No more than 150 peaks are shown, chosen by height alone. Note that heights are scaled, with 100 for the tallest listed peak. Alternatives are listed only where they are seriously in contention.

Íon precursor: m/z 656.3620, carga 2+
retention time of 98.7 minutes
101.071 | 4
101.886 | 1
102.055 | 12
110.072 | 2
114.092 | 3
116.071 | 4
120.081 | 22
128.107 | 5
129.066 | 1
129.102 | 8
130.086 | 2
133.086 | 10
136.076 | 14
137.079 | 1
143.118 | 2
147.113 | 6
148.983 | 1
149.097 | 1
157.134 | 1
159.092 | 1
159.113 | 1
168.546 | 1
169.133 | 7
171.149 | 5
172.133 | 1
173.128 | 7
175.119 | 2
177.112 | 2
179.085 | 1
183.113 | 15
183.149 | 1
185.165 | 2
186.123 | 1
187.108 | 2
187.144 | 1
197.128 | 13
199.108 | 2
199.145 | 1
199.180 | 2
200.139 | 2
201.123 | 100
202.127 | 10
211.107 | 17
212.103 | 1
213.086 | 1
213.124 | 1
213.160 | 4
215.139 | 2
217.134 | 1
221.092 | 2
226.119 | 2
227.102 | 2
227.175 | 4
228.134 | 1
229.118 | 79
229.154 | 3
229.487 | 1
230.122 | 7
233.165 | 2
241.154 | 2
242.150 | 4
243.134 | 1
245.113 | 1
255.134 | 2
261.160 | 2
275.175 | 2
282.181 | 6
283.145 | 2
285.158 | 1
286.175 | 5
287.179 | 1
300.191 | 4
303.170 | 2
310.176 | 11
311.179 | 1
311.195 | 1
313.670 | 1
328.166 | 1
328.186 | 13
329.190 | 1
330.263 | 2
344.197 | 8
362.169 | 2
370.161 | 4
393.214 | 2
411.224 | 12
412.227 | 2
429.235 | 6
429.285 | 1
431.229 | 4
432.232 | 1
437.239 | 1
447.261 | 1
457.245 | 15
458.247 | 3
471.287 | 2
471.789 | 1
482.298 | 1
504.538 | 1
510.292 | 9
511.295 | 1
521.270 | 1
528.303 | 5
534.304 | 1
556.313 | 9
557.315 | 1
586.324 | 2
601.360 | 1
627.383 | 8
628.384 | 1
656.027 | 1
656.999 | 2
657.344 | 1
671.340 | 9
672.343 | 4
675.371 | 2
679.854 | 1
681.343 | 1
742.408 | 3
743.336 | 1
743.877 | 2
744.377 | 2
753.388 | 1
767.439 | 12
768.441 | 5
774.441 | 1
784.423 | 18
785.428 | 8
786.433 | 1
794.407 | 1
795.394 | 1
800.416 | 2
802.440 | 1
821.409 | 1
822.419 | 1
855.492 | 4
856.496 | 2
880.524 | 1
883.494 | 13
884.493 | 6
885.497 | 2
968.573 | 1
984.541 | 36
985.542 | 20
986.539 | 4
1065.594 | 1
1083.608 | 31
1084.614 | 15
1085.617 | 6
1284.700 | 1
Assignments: 147.113: y1 | 310.176: y2 | 457.245: y3 | 556.313: y4 | 671.340: y5 | 784.423: y6 | 883.494: y7 | 984.541: y8 | 1083.608: y9 | 229.118: b2 | 328.186: b3 | 429.235: b4 | 528.303: b5 | 129.102: y1-H2O | 130.086: y1-NH3 | 1065.594: y9-H2O | 211.107: b2-H2O | 411.224: b4-H2O | 510.292: b5-H2O | 102.055: a1 | 201.123: a2 | 300.191: a3 | 171.149: internal-VV-CO | 185.165: internal-VI-CO | 199.145: internal-VV | 213.160: internal-VI | 362.169: internal-DVF | 120.081: F immonium | 136.076: Y immonium | 137.079: Y immonium 13C | 202.127: a2 13C | 230.122: b2 13C | 311.179: y2 13C | 329.190: b3 13C | 412.227: b4-H2O 13C | 458.247: y3 13C | 511.295: b5-H2O 13C | 557.315: y4 13C | 672.343: y5 13C | 785.428: y6 13C | 786.433: y6 13C2 | 884.493: y7 13C | 885.497: y7 13C2 | 985.542: y8 13C | 986.539: y8 13C2 | 1084.614: y9 13C | 1085.617: y9 13C2
First choice: [Acetyl]-SVVTVIDVFYK
How sure: 99%
Could also be: none
PTMs: acetylation on the N-terminus; Elemental formula: C63H98N12O18; Precursor error: -2.1 ppm; Cleavages seen: 9 of 10; Protein: Filaggrin-2 (FLG2, Q5D862); Location: 7-17; Observed mass: 1310.709 Da; Residues the ladder does not order: S1-V2

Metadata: Sample organism: Homo sapiens. The proteins were cleaved with trypsin. Fragmentation = HCD.